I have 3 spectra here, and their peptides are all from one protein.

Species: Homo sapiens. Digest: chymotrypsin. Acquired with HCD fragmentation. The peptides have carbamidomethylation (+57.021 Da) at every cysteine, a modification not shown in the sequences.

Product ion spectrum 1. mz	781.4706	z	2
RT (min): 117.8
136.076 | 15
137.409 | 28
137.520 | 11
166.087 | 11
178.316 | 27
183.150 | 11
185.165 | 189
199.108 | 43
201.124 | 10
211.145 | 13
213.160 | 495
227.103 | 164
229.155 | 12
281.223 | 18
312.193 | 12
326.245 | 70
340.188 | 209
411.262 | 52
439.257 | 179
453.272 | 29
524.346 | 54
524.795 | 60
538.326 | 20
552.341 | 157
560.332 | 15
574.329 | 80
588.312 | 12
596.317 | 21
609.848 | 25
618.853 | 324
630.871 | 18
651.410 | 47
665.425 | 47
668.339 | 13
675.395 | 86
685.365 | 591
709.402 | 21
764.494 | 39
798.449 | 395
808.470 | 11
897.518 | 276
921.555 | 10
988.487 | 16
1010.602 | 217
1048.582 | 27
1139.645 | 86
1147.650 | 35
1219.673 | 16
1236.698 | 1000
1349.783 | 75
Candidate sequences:
- VIIPELVLPNREVA, almost certain
Fragment assignments: 1236.698 y(11)+, 685.365 y(6)+, 213.160 b(2)+, 798.449 y(7)+, 618.853 y(11)++, 897.518 y(8)+, 1010.602 y(9)+, 340.188 internal-IPE, 185.165 a(2)+, 439.257 internal-PELV, 227.103 internal-PE, 552.341 b(5)+, 1139.645 y(10)+, 675.395 y(12)++, 1349.783 y(12)+, 326.245 b(3)+, 524.346 a(5)+, 665.425 b(6)+, 199.108 internal-PE-CO, 764.494 b(7)+, 453.272 internal-IIPE, 609.848 y(11)-H2O++, 596.317 internal-PNREV, 1219.673 y(11)-NH3+, 668.339 y(6)-NH3+, 211.145 internal-IP, 588.312 y(5)+, 183.150 internal-IP-CO

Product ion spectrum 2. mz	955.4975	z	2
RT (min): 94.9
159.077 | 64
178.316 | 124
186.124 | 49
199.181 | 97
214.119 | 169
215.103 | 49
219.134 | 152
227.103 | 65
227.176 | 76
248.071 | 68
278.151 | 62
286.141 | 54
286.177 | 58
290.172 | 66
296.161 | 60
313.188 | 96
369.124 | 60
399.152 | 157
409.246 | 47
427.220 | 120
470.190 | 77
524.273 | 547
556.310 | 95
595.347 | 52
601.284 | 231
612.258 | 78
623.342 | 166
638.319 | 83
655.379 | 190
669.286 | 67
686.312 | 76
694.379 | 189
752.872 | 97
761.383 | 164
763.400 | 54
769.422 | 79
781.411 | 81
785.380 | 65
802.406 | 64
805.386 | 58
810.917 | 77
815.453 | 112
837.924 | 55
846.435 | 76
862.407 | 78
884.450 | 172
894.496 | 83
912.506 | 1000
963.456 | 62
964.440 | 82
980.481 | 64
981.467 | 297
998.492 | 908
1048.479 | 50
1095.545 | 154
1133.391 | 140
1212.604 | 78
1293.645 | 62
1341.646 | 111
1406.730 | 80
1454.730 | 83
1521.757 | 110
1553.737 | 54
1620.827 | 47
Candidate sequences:
- VNVKDVNDNPPTLDVASL, almost certain
Fragment assignments: 912.506 y(9)+, 998.492 b(9)+, 524.273 internal-PPTLD, 981.467 b(9)-NH3+, 655.379 b(6)+, 884.450 b(8)+, 214.119 b(2)+, 623.342 internal-PPTLDV, 761.383 b(14)++, 1095.545 b(10)+, 219.134 y(2)+, 427.220 internal-PTLD, 815.453 y(8)+, 1521.757 b(14)+, 752.872 b(14)-NH3++, 313.188 b(3)+, 556.310 b(5)+, 894.496 y(9)-H2O+, 638.319 b(12)-H2O++, 1406.730 b(13)+, 769.422 b(7)+, 810.917 b(15)++, 846.435 b(16)++, 290.172 y(3)+, 159.077 internal-AS, 980.481 b(9)-H2O+, 802.406 b(15)-NH3++, 1293.645 b(12)+, 296.161 b(3)-NH3+, 837.924 b(16)-NH3++, 286.141 internal-DVA, 215.103 internal-DV, 186.124 a(2)+, 409.246 internal-PPTL, 1620.827 b(15)+

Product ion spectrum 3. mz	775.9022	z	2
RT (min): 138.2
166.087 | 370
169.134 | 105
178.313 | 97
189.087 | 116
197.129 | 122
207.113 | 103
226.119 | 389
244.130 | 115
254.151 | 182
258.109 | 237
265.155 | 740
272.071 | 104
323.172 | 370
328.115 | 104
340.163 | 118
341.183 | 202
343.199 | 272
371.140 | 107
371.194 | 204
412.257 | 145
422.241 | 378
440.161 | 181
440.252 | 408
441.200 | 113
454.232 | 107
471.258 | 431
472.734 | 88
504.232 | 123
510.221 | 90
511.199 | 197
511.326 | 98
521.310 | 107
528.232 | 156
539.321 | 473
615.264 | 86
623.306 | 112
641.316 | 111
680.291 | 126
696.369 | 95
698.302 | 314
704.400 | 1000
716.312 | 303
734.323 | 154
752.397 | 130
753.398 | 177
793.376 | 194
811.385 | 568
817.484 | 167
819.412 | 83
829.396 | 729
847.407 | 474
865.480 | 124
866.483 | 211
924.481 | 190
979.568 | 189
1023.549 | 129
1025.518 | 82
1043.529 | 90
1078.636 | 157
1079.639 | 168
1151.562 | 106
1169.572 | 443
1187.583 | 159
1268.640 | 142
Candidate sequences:
- STSIN(+0.98)ETLPVGSVVF, almost certain
Fragment assignments: 704.400 y(7)+, 265.155 y(2)+, 829.396 b(8)-H2O+, 847.407 b(8)+, 539.321 internal-PVGSVV, 1169.572 b(12)-H2O+, 440.252 internal-PVGSV, 226.119 internal-VGS-H2O, 166.087 y(1)+, 716.312 b(7)-H2O+, 343.199 internal-VGSV, 258.109 b(3)-H2O+, 371.194 b(4)-H2O+, 341.183 internal-PVGS, 254.151 internal-PVG, 817.484 y(8)+, 1187.583 b(12)+, 734.323 b(7)+, 1268.640 b(13)-H2O+, 504.232 b(5)+, 189.087 b(2)+, 244.130 internal-VGS, 1043.529 b(10)+, 615.264 b(6)-H2O+, 819.412 a(8)+, 1025.518 b(10)-H2O+

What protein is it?
Cadherin-related family member 2 (CDHR2, Q9BYE9).

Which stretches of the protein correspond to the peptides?
STSINETLPVGSVVF (130-144), VNVKDVNDNPPTLDVASL (796-813), VIIPELVLPNREVA (936-949).

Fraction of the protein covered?
That is 47 of 1310 residues, so 4%.